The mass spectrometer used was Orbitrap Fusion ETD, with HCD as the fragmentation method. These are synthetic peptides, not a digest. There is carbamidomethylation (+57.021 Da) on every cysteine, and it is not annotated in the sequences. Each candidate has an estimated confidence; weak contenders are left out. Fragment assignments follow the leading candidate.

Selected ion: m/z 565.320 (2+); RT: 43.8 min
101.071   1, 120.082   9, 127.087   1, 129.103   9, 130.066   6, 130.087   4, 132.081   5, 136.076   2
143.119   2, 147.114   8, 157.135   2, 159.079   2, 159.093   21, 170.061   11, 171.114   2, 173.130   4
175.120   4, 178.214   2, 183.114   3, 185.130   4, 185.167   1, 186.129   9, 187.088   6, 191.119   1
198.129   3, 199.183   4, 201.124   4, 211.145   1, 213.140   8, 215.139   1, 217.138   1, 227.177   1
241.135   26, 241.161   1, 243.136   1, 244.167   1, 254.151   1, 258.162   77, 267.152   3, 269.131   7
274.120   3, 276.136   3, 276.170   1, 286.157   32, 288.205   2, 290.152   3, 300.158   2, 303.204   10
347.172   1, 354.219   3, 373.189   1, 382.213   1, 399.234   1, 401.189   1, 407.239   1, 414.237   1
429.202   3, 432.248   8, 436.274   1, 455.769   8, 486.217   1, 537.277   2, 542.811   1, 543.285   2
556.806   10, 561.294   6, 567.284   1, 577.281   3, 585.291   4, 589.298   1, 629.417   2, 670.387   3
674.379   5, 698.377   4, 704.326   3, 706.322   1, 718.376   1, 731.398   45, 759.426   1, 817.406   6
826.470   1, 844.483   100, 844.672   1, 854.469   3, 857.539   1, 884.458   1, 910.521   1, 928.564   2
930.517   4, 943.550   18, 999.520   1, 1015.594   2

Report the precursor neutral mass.
1128.625 Da, calculated as (m/z − 1.00728) × 2.

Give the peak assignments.
129.103 (y1-H2O), 130.087 (y1-NH3), 143.119 (int(IG-CO)), 147.114 (y1), 159.093 (immonium W), 171.114 (int(IG)), 215.139 (int(LE-CO)), 243.136 (int(LE)), 258.162 (a2), 286.157 (b2), 300.158 (int(GLE)), 303.204 (y3), 414.237 (y4-H2O), 429.202 (int(GLEE)), 432.248 (y4), 543.285 (y5-H2O), 556.806 (p-NH3++), 561.294 (y5), 674.379 (y6), 731.398 (y7), 826.470 (y8-H2O), 844.483 (y8), 884.458 (b8), 943.550 (y9)

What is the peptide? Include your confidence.
WVIGLEEGVK
Confidence in the match: confident
Other candidates: nothing close

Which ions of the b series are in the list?
b2 and b8.

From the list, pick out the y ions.
y1, y3, y4, y5, y6, y7, y8 and y9.

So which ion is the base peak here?
The m/z 844.483 peak is y8, meaning the last 8 residues (IGLEEGVK), charge 1+.

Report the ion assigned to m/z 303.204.
m/z 303.204 is assigned as y3, that is, the last 3 residues (GVK), charge 1+.